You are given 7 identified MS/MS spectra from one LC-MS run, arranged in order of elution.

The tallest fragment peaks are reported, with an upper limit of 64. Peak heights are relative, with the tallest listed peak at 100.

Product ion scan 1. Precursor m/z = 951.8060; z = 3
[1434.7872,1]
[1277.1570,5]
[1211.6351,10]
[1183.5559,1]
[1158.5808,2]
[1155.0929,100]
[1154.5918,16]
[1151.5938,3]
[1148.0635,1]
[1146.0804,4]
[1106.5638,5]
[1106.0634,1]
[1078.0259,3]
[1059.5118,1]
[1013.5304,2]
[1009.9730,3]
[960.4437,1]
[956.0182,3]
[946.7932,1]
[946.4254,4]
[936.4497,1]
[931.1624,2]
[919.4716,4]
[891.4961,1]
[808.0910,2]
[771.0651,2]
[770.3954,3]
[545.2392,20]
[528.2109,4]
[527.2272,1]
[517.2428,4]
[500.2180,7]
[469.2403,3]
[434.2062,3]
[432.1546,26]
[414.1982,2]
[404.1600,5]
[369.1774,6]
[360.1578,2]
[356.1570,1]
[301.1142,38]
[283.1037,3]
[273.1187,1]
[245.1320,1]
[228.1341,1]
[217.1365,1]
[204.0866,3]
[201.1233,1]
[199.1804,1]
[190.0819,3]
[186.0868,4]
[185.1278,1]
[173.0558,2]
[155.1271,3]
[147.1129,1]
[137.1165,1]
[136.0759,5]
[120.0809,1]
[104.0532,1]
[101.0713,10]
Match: DGQMLPGEDEPLHALVTANTM[Oxidation]ENVKK
Assignment confidence: high
Next best: none found
Mass error: +9.7 ppm | Protein: Splicing factor 1 (SF1, Q15637)
Explained peaks:
* 147.1129 = y(1)
* 1151.5938 = y(10)
* 1434.7872 = y(13)
* 891.4961 = y(16)^2+
* 956.0182 = y(17)^2+
* 1013.5304 = y(18)^2+
* 1106.5638 = y(20)^2+
* 1155.0929 = y(21)^2+
* 1211.6351 = y(22)^2+
* 1277.1570 = y(23)^2+
* 173.0558 = b(2)
* 301.1142 = b(3)
* 432.1546 = b(4)
* 545.2392 = b(5)
* 1183.5559 = b(22)^2+
* 1146.0804 = y(21)-18^2+
* 283.1037 = b(3)-18
* 527.2272 = b(5)-18
* 528.2109 = b(5)-17
* 273.1187 = a(3)
* 101.0713 = immonium Q
* 104.0532 = immonium M

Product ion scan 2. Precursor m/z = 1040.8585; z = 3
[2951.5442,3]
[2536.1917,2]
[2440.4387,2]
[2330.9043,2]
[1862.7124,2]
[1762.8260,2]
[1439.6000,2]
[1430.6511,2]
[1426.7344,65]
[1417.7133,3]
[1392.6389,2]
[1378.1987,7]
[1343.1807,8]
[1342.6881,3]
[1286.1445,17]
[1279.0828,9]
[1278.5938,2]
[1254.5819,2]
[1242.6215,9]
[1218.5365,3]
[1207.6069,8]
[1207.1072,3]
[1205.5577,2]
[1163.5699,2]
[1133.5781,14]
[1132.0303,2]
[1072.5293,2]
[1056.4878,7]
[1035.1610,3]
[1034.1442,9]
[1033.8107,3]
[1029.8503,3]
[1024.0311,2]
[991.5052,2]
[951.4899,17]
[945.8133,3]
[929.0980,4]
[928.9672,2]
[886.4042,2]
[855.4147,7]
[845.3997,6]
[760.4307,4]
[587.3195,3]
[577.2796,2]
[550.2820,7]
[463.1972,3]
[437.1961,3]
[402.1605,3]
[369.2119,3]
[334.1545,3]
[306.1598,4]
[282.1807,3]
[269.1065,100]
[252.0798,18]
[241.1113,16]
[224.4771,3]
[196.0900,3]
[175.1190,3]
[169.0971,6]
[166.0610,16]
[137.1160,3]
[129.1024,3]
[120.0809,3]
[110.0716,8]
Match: MHPALSAFPSNIFYEGSLQNGVTAADRVK
Assignment confidence: high
Next best: none found
Mass error: +1.2 ppm | Protein: Regulator of nonsense transcripts 1 (UPF1, Q92900)
Explained peaks:
* 760.4307 = y(7)
* 1133.5781 = y(21)^2+
* 1207.1072 = y(22)^2+
* 1242.6215 = y(23)^2+
* 1286.1445 = y(24)^2+
* 1342.6881 = y(25)^2+
* 1378.1987 = y(26)^2+
* 1426.7344 = y(27)^2+
* 951.4899 = y(27)^3+
* 269.1065 = b(2)
* 437.1961 = b(4)
* 550.2820 = b(5)
* 855.4147 = b(8)
* 577.2796 = b(11)^2+
* 1762.8260 = b(16)
* 129.1024 = y(1)-18
* 1417.7133 = y(27)-18^2+
* 241.1113 = a(2)
* 169.0971 = int(PA)
* 282.1807 = int(PAL)
* 369.2119 = int(PALS)
* 587.3195 = int(PALSAF)
* 110.0716 = immonium H
* 120.0809 = immonium F
* 1343.1807 = y(25)^2+ M+1

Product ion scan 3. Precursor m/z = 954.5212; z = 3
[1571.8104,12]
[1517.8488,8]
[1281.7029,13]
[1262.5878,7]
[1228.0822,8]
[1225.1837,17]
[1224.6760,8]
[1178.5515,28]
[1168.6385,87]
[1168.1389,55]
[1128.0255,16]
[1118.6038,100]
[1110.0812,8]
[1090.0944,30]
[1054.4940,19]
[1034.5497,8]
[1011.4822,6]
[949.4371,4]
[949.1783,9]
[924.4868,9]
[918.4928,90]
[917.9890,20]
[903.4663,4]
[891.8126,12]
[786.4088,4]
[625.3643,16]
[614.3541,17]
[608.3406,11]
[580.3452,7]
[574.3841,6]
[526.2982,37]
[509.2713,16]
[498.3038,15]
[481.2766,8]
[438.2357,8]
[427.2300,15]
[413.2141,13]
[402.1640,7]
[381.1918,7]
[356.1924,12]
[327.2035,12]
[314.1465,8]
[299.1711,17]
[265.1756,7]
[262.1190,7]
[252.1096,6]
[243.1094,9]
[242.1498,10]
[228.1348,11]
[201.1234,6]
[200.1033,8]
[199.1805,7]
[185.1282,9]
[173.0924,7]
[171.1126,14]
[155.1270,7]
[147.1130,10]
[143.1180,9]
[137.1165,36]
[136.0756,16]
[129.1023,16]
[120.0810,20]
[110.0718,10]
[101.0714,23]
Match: VAQNLVGPDNVHVALSLVEYKPELQK at M+1
Assignment confidence: high
Next best: none found
Protein: Structural maintenance of chromosomes protein 2 (SMC2, O95347)
Explained peaks:
* 147.1130 = y(1)
* 614.3541 = y(5)
* 1034.5497 = y(8)
* 1517.8488 = y(13)
* 1090.0944 = y(19)^2+
* 1118.6038 = y(20)^2+
* 1168.1389 = y(21)^2+
* 1224.6760 = y(22)^2+
* 1281.7029 = y(23)^2+
* 171.1126 = b(2)
* 299.1711 = b(3)
* 413.2141 = b(4)
* 526.2982 = b(5)
* 625.3643 = b(6)
* 129.1023 = y(1)-18
* 1110.0812 = y(20)-17^2+
* 509.2713 = b(5)-17
* 608.3406 = b(6)-17
* 143.1180 = a(2)
* 498.3038 = a(5)
* 314.1465 = int(AQN)
* 327.2035 = int(NLV)
* 356.1924 = int(QNL)
* 427.2300 = int(AQNL)
* 101.0714 = immonium Q
* 110.0718 = immonium H
* 136.0756 = immonium Y
* 1168.6385 = y(21)^2+ M+1
* 1225.1837 = y(22)^2+ M+1

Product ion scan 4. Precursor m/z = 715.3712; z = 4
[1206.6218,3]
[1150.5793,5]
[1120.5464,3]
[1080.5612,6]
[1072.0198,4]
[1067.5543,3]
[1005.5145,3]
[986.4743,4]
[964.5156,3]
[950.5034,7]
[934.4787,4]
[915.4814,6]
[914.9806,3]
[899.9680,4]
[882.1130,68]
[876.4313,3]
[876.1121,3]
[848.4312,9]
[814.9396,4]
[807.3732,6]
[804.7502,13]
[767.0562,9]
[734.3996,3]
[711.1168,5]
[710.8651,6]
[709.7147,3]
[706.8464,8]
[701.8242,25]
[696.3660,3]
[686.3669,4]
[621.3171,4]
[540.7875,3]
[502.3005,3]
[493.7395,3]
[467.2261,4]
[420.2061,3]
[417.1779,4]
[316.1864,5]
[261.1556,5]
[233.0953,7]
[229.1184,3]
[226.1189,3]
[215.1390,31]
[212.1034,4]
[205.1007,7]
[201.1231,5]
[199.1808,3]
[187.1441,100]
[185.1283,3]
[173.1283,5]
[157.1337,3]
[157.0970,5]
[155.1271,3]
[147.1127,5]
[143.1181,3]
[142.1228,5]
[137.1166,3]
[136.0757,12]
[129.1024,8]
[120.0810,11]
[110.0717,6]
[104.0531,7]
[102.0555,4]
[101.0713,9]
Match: TITMLDEQKEQLNRIEEGLDQINK
Assignment confidence: high
Next best: none found
Mass error: +2.3 ppm | Protein: Synaptosomal-associated protein 23 (SNAP23, O00161)
Explained peaks:
* 147.1127 = y(1)
* 261.1556 = y(2)
* 502.3005 = y(4)
* 899.9680 = y(15)^2+
* 767.0562 = y(19)^3+
* 1206.6218 = y(20)^2+
* 804.7502 = y(20)^3+
* 848.4312 = y(21)^3+
* 882.1130 = y(22)^3+
* 215.1390 = b(2)
* 316.1864 = b(3)
* 129.1024 = y(1)-18
* 187.1441 = a(2)
* 710.8651 = precursor-18^4+
* 711.1168 = precursor-17^4+
* 201.1231 = int(LD-28)
* 205.1007 = int(TM-28)
* 229.1184 = int(LD)
* 233.0953 = int(TM)
* 101.0713 = immonium Q
* 102.0555 = immonium E
* 104.0531 = immonium M

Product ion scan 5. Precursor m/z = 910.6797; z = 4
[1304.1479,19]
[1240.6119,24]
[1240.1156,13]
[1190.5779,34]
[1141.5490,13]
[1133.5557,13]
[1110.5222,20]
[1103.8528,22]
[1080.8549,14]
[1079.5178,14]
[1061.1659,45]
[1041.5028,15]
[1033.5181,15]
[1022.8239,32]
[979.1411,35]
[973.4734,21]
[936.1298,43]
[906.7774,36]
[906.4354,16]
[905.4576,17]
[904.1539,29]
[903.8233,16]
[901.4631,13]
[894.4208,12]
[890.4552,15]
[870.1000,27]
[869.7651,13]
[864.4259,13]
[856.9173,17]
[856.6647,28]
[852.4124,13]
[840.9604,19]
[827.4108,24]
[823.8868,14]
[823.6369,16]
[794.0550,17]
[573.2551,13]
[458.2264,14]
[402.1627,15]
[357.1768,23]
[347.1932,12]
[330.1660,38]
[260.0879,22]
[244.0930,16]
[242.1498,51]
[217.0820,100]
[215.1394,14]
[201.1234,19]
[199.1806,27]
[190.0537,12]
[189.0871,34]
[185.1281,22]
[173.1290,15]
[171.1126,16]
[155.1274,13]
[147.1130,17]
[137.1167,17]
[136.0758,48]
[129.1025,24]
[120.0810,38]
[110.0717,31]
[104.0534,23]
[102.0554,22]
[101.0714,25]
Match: SELQDMEAQQVNEAESAREQLQDLHDQIAGQK at M+1
Assignment confidence: high
Next best: none found
Protein: Golgin subfamily A member 5 (GOLGA5, Q8TBA6)
Explained peaks:
* 147.1130 = y(1)
* 1033.5181 = y(18)^2+
* 1133.5557 = y(20)^2+
* 1190.5779 = y(21)^2+
* 794.0550 = y(21)^3+
* 1240.1156 = y(22)^2+
* 1304.1479 = y(23)^2+
* 869.7651 = y(23)^3+
* 936.1298 = y(25)^3+
* 979.1411 = y(26)^3+
* 1022.8239 = y(27)^3+
* 1061.1659 = y(28)^3+
* 1103.8528 = y(29)^3+
* 1141.5490 = y(30)^3+
* 217.0820 = b(2)
* 330.1660 = b(3)
* 458.2264 = b(4)
* 573.2551 = b(5)
* 129.1025 = y(1)-18
* 189.0871 = a(2)
* 185.1281 = int(IA)
* 242.1498 = int(LQ)
* 244.0930 = int(QD)
* 357.1768 = int(LQD)
* 101.0714 = immonium Q
* 102.0554 = immonium E
* 104.0534 = immonium M
* 110.0717 = immonium H
* 870.1000 = y(23)^3+ M+1
* 1240.6119 = y(22)^2+ M+1

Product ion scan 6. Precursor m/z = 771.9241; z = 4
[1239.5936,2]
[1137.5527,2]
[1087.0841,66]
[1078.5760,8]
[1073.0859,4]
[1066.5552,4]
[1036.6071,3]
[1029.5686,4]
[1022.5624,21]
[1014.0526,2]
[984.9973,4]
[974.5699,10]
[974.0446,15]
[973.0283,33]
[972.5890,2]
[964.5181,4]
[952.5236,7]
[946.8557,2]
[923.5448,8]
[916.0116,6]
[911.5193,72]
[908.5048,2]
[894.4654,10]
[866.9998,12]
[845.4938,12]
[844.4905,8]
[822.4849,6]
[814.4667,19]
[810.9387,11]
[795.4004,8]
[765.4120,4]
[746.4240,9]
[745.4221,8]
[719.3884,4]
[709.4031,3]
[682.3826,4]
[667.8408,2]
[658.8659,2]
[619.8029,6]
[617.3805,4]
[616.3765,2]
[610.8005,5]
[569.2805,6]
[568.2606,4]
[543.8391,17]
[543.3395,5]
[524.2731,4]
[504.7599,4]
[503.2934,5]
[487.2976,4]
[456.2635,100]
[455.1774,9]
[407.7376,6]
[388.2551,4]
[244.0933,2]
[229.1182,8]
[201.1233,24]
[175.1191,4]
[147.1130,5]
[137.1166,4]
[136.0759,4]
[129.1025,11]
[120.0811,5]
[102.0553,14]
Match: DLPRPSEVNETILRPLNVEPPLTDLQK at M+1
Assignment confidence: high
Next best: none found
Protein: Cell division cycle 5-like protein (CDC5L, Q99459)
Explained peaks:
* 147.1130 = y(1)
* 388.2551 = y(3)
* 814.4667 = y(7)
* 407.7376 = y(7)^2+
* 911.5193 = y(8)
* 456.2635 = y(8)^2+
* 866.9998 = y(15)^2+
* 923.5448 = y(16)^2+
* 952.5236 = y(25)^3+
* 229.1182 = b(2)
* 795.4004 = b(7)
* 894.4654 = b(8)
* 504.7599 = b(9)^2+
* 1137.5527 = b(10)
* 569.2805 = b(10)^2+
* 619.8029 = b(11)^2+
* 810.9387 = b(14)^2+
* 916.0116 = b(16)^2+
* 973.0283 = b(17)^2+
* 1022.5624 = b(18)^2+
* 1087.0841 = b(19)^2+
* 129.1025 = y(1)-18
* 610.8005 = b(11)-18^2+
* 964.5181 = b(17)-17^2+
* 1014.0526 = b(18)-17^2+
* 1078.5760 = b(19)-17^2+
* 201.1233 = a(2)
* 244.0933 = int(NE)
* 524.2731 = int(PPLTD)
* 102.0553 = immonium E

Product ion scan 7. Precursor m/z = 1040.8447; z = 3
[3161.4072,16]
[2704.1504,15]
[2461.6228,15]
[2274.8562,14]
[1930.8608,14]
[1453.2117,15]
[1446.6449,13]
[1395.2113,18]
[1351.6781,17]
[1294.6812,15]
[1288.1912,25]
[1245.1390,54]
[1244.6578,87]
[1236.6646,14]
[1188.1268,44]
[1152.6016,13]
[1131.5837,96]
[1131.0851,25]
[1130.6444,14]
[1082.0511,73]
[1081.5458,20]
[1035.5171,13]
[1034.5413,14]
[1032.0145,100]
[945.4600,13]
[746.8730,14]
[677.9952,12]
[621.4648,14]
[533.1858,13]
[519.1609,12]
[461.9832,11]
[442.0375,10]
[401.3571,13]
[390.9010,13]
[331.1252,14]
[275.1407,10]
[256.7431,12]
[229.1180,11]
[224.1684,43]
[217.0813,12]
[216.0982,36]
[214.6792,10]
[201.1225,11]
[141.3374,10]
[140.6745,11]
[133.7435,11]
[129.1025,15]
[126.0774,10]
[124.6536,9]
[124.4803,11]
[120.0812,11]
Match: NTDSDVN[Deamidated]LVVPLEVIKGDHEFTDYMIR
Assignment confidence: high
Next best: none found
Mass error: +0.0 ppm | Protein: Cap-specific mRNA (nucleoside-2'-O-)-methyltransferase 1 (CMTR1, Q8N1G2)
Explained peaks:
* 945.4600 = y(7)
* 1032.0145 = y(17)^2+
* 1081.5458 = y(18)^2+
* 1131.0851 = y(19)^2+
* 1245.1390 = y(21)^2+
* 1294.6812 = y(22)^2+
* 1453.2117 = y(25)^2+
* 216.0982 = b(2)
* 331.1252 = b(3)
* 533.1858 = b(5)
* 120.0812 = immonium F

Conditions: Material from Homo sapiens was analysed. The digest was prepared with trypsin. Fragmentation was carried out by HCD.